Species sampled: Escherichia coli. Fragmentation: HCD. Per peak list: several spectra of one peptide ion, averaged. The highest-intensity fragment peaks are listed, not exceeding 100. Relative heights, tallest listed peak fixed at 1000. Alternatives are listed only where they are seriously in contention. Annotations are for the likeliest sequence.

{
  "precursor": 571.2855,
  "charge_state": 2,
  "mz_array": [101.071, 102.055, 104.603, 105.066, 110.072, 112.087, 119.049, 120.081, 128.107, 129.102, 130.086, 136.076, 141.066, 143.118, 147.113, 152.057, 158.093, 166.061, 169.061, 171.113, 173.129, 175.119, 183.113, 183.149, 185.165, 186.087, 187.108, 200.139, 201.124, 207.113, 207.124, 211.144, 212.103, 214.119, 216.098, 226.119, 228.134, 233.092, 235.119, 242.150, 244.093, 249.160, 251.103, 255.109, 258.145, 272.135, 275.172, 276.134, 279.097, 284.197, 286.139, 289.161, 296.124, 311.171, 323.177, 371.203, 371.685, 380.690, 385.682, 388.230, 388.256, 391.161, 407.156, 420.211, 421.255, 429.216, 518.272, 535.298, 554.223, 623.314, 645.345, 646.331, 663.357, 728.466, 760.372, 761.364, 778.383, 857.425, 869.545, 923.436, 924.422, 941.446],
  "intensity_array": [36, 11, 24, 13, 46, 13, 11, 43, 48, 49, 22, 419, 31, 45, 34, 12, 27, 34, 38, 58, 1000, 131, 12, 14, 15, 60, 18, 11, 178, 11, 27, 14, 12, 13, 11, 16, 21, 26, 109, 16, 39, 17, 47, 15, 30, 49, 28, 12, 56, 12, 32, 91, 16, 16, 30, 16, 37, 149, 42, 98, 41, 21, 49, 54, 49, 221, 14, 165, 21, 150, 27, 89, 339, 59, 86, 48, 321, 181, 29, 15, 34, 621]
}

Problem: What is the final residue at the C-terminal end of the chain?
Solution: Arginine, R.

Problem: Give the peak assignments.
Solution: 175.119 (y1 +R); 289.161 (y2 +N); 388.230 (y3 +V); 535.298 (y4 +F); 663.357 (y5 +Q); 778.383 (y6 +D); 941.446 (y7 +Y); 201.124 (b2 +SI); 158.093 (y1-NH3); 272.135 (y2-NH3); 371.203 (y3-NH3); 518.272 (y4-NH3); 646.331 (y5-NH3); 760.372 (y6-H2O); 761.364 (y6-NH3); 380.690 (y6-H2O(2+)); 923.436 (y7-H2O); 924.422 (y7-NH3); 183.113 (b2-H2O); 173.129 (a2); 214.119 (VN internal); 216.098 (DQ-CO internal); 244.093 (DQ internal); 251.103 (YD-CO internal); 276.134 (QF internal); 279.097 (YD internal); 391.161 (DQF internal); 407.156 (YDQ internal); 554.223 (YDQF internal); 101.071 (Q immonium); 112.087 (R-NH3 immonium); 120.081 (F immonium); 136.076 (Y immonium)

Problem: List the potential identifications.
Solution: SIYDQFVNR - firm

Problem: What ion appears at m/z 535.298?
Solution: The annotation at m/z 535.298 is y4, which stands for the last 4 residues (FVNR), charge 1+.

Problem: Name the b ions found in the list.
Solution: b2.